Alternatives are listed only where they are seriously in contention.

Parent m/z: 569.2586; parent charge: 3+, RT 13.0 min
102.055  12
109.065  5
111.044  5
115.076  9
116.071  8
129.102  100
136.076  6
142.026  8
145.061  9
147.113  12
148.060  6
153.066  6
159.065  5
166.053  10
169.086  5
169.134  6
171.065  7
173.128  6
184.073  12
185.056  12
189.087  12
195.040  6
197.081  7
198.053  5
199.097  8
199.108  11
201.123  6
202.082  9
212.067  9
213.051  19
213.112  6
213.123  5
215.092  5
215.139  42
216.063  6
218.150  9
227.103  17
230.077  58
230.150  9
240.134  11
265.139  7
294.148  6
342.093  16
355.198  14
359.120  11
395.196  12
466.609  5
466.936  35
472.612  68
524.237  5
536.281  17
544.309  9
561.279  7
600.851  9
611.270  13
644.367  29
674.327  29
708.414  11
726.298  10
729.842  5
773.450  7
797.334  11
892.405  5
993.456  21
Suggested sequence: DNEPEKPVADSETKM[+15.9949]
Conf.: near certain, 99%
Other possibilities: -
Molecular formula: C69H112N18O30S
Calculated mass: 1704.7512 Da
Error: +1.6 ppm
Bond coverage: 11 of 14
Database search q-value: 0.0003
Protein match: Excitatory amino acid transporter 1 (Slc1a3, P56564)
Position in protein: 529-543
Species: Mus musculus
Measured neutral mass: 1704.754 Da
Stretches of unproven order: D1-N2, P4-E5, P7-V8
Annotated peaks: {"y1": 166.053, "y2": 294.148, "y3": 395.196, "y4": 524.237, "y5": 611.270, "y6": 726.298, "y7": 797.334, "y9": 993.456, "y10++": 561.279, "y12++": 674.327, "b2": 230.077, "b3": 359.120, "y2-CH4SO": 230.150, "y13-H2O++": 729.842, "b2-H2O": 212.067, "b2-NH3": 213.051, "b3-NH3": 342.093, "b8-NH3": 892.405, "a2": 202.082, "internal PEK": 355.198, "immonium E": 102.055}

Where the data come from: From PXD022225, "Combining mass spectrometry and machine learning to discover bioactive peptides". Sample source (organism): Mus musculus. Experimental condition: material: brain; strain: C57BL/KS; genotype: Lepr db/+; health: lean control; time: age 15 weeks. Which protease was used? None; the peptides were measured undigested. Fragmentation type: HCD.